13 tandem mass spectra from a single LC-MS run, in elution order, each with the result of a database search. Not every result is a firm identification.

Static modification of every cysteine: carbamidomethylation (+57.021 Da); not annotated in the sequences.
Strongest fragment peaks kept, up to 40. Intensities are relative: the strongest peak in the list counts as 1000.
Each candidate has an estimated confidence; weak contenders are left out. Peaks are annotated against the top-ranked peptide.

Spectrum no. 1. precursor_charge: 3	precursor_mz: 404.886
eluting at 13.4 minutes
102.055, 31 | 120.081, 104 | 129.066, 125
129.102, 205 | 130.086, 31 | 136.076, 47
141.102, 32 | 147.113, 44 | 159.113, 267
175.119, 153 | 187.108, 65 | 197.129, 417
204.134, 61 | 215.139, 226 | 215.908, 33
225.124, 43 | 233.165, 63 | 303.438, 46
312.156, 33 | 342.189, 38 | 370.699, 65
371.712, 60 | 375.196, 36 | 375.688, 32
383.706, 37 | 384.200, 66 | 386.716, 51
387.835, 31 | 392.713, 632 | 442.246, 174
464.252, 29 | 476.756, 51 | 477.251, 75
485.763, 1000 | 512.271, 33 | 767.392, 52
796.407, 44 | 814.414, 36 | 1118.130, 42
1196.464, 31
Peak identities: none
Suggested sequence: none found
Precursor neutral mass: 1211.636 Da

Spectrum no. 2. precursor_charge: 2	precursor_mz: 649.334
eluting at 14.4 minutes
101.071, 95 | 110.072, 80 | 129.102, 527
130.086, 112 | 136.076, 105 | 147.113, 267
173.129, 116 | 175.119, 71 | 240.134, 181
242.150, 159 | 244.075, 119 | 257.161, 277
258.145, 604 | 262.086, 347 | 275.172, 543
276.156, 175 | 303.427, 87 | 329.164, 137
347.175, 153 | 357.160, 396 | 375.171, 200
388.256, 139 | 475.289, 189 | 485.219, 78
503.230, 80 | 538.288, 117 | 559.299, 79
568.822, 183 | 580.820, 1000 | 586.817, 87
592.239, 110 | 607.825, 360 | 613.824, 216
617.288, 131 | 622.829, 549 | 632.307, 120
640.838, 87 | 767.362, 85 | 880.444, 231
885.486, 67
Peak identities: none
Suggested sequence: none found
Precursor neutral mass: 1296.653 Da

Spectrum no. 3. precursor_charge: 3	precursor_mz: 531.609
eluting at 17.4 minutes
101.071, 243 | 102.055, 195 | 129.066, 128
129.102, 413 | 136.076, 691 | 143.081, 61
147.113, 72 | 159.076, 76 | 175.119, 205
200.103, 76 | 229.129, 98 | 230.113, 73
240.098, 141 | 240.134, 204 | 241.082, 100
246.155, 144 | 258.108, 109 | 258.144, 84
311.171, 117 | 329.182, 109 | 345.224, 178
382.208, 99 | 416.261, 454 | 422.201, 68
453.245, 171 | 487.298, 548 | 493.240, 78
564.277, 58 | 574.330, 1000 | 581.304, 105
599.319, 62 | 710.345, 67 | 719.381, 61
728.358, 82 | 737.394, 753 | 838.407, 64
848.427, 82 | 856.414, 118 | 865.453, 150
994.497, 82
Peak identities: 175.119 = y1; 246.155 = y2; 345.224 = y3; 416.261 = y4; 487.298 = y5; 574.330 = y6; 737.394 = y7; 865.453 = y8; 994.497 = y9; 258.144 = b2; 329.182 = b3; 599.319 = b6; 728.358 = b7; 856.414 = b8; 229.129 = y2-NH3; 719.381 = y7-H2O; 848.427 = y8-NH3; 240.134 = b2-H2O; 311.171 = b3-H2O; 382.208 = b4-H2O; 453.245 = b5-H2O; 581.304 = b6-H2O; 710.345 = b7-H2O; 838.407 = b8-H2O; 102.055 = a1; 143.081 = int AA; 159.076 = int SA; 200.103 = int AQ; 230.113 = int SAA; 240.098 = int QE-H2O; 258.108 = int QE; 101.071 = Imm-Q; 136.076 = Imm-Y
Suggested sequence: EKAAAQEQYSAAVAR - 0.99
Precursor neutral mass: 1591.805 Da

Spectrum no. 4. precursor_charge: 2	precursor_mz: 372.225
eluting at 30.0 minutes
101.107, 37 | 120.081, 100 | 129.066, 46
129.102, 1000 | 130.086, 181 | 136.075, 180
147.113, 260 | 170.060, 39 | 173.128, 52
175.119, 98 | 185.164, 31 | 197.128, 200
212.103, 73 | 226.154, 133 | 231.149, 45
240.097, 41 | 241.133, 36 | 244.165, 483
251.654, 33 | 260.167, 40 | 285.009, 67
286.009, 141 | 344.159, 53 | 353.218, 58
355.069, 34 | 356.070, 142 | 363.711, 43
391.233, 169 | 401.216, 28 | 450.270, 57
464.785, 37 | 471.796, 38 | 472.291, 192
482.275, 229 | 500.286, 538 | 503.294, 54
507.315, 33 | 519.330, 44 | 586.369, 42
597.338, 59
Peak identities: none
Suggested sequence: no peptide assigned
Precursor neutral mass: 742.435 Da

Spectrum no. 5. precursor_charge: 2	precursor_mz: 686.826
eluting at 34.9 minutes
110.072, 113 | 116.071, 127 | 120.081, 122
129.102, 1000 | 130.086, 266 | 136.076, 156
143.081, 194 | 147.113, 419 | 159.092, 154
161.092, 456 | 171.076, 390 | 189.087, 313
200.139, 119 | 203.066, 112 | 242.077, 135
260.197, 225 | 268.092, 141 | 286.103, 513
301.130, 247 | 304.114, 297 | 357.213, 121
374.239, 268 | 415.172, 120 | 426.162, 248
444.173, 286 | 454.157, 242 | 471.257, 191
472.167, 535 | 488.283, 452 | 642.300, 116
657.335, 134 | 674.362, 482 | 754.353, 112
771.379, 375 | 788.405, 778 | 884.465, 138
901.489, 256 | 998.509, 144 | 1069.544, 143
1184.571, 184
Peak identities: none
Suggested sequence: not identified
Precursor neutral mass: 1371.637 Da

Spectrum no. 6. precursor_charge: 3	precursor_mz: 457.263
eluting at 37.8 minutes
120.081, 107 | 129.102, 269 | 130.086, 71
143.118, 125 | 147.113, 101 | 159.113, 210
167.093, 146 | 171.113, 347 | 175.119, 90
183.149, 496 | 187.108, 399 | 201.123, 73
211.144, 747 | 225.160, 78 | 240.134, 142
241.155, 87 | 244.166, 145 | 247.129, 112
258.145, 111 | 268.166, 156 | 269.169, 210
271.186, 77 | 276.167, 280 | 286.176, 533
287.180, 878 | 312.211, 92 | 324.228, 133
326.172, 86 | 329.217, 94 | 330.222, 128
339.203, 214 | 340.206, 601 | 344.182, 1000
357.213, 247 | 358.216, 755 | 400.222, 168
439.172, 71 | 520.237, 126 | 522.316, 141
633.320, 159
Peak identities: 175.119 = y1; 276.167 = y2; 520.237 = y4; 633.320 = y5; 225.160 = b2-NH3
Suggested sequence: IKIGDPLLEDTR - 0.70; else another sequence or form - 0.30
Precursor neutral mass: 1368.767 Da

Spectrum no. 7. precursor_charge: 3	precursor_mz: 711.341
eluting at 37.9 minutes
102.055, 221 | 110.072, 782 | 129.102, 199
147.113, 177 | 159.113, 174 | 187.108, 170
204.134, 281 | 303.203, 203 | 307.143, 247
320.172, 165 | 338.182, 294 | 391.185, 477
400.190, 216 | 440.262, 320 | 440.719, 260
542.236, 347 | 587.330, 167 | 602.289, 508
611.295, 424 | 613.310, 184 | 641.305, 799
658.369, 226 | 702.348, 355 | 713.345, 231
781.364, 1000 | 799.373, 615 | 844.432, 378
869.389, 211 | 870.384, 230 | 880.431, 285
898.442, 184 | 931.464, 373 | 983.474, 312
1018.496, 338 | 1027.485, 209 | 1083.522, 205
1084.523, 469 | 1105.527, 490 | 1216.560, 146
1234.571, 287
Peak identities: none
Suggested sequence: unknown
Precursor neutral mass: 2131.001 Da

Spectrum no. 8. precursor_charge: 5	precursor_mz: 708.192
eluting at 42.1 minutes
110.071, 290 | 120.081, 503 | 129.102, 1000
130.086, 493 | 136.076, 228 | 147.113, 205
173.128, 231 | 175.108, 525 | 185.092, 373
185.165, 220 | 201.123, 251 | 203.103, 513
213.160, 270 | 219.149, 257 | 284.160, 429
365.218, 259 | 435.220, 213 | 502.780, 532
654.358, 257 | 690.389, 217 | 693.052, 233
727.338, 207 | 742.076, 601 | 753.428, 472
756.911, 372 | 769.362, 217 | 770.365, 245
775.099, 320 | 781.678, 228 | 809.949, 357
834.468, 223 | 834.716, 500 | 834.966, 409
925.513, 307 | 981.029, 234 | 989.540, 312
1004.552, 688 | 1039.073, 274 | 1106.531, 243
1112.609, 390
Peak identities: 1004.552 = y8; 502.780 = y8²⁺; 753.428 = y12²⁺; 925.513 = y15²⁺; 989.540 = y16²⁺; 1039.073 = y17²⁺; 693.052 = y17³⁺; 1112.609 = y18²⁺; 742.076 = y18³⁺; 775.099 = y19³⁺; 203.103 = b2; 981.029 = y16-NH3²⁺; 185.092 = b2-H2O; 284.160 = b3-H2O; 175.108 = a2; 173.128 = int TV-CO; 185.165 = int VL-CO; 201.123 = int TV; 213.160 = int VL; 120.081 = Imm-F; 136.076 = Imm-Y
Suggested sequence: TTVLVKNEESLVFVQTDKPIYKPEQTVKFR - 0.90
Precursor neutral mass: 3535.924 Da

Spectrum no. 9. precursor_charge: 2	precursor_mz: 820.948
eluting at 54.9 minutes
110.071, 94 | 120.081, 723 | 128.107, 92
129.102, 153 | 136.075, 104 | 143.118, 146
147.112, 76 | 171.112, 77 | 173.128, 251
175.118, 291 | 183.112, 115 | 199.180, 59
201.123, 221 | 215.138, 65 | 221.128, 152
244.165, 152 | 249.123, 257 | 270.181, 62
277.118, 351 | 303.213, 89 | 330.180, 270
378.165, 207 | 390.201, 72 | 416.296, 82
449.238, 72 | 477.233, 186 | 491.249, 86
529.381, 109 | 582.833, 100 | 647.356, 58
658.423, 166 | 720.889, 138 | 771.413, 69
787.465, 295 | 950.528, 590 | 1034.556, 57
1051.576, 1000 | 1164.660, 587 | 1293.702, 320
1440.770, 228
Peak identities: 175.118 = y1; 303.213 = y2; 416.296 = y3; 529.381 = y4; 658.423 = y5; 787.465 = y6; 950.528 = y7; 1051.576 = y8; 1164.660 = y9; 582.833 = y9²⁺; 1293.702 = y10; 647.356 = y10²⁺; 1440.770 = y11; 720.889 = y11²⁺; 771.413 = y12²⁺; 201.123 = b2; 477.233 = b4; 1034.556 = y8-NH3; 183.112 = b2-H2O; 330.180 = b3-H2O; 173.128 = a2; 449.238 = a4; 215.138 = int LT; 221.128 = int TF-CO; 249.123 = int TF; 277.118 = int FE; 378.165 = int TFE; 390.201 = int FEL; 491.249 = int TFEL; 120.081 = Imm-F; 136.075 = Imm-Y
Suggested sequence: VTFELTYEELLKR - 0.99
Precursor neutral mass: 1639.881 Da

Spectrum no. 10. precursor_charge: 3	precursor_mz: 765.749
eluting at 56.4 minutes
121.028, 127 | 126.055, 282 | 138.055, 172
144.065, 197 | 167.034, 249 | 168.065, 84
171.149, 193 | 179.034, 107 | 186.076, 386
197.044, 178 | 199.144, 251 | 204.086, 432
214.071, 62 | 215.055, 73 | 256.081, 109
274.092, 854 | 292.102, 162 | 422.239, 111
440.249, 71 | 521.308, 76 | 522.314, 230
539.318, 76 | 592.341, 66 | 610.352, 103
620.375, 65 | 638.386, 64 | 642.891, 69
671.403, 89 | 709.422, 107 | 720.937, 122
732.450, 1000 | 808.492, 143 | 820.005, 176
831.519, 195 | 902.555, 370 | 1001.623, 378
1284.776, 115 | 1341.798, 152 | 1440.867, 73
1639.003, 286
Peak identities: none
Suggested sequence: no peptide assigned
Precursor neutral mass: 2294.225 Da

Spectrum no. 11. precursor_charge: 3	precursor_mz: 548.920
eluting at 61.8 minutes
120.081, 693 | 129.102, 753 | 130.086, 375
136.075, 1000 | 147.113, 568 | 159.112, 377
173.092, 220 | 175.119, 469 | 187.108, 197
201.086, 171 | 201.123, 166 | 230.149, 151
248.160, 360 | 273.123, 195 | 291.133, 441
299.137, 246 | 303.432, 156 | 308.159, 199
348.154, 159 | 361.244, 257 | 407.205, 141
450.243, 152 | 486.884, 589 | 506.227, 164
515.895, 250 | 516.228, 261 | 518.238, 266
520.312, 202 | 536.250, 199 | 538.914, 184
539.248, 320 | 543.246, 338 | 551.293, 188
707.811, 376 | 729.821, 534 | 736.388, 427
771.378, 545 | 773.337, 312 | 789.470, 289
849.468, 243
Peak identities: none
Suggested sequence: unassigned
Precursor neutral mass: 1643.738 Da

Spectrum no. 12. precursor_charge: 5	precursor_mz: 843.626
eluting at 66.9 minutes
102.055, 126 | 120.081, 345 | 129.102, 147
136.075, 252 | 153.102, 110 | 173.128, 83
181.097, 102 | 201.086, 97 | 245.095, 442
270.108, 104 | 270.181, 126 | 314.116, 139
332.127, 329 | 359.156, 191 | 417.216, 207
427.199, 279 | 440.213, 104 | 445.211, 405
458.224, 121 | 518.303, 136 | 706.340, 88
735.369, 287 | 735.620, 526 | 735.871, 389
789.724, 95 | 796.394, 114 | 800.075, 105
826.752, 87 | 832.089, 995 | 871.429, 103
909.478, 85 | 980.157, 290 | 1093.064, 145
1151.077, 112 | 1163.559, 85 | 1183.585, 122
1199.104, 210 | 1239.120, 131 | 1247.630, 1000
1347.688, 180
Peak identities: 518.303 = y4; 796.394 = y6; 909.478 = y7; 1093.064 = y17²⁺; 1199.104 = y19²⁺; 1247.630 = y20²⁺; 832.089 = y20³⁺; 1347.688 = y22²⁺; 980.157 = y24³⁺; 359.156 = b4; 458.224 = b5; 1163.559 = b12; 129.102 = y1-H2O; 1239.120 = y20-NH3²⁺; 270.108 = b3-H2O; 440.213 = b5-H2O; 201.086 = int EA; 245.095 = int PM(+15.99); 314.116 = int PM(+15.99)S-H2O; 332.127 = int PM(+15.99)S; 445.211 = int IPM(+15.99)S; 102.055 = Imm-E; 120.081 = Imm-F; 136.075 = Imm-Y
Suggested sequence: GTEAVGSTFLEAIPM(+15.99)SLPPDVEFNRPFLCILYDRNTK - 0.90
Precursor neutral mass: 4213.094 Da

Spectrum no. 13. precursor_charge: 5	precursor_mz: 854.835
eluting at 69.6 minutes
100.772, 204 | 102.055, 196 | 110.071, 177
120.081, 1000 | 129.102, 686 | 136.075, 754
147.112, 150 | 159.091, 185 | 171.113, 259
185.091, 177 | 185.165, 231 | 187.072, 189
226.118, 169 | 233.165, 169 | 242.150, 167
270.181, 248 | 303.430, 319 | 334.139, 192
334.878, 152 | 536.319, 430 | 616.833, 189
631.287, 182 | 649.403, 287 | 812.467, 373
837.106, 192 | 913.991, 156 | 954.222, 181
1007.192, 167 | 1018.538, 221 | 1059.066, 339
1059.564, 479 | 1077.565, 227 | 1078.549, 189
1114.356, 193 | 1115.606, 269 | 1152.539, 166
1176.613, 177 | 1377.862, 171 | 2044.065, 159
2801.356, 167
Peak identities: none
Suggested sequence: no reliable match
Precursor neutral mass: 4269.139 Da

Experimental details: The study covers Homo sapiens and Mycobacterium tuberculosis H37Rv. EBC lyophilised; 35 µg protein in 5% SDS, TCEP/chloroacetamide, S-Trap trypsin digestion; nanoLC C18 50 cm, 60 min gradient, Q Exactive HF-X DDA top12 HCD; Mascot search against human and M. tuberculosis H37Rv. Recorded for this sample: material: exhaled breath condensate; extract: total protein, trypsin digest. Proteins were subjected to digestion with trypsin. Spectrometer: Q Exactive HF-X.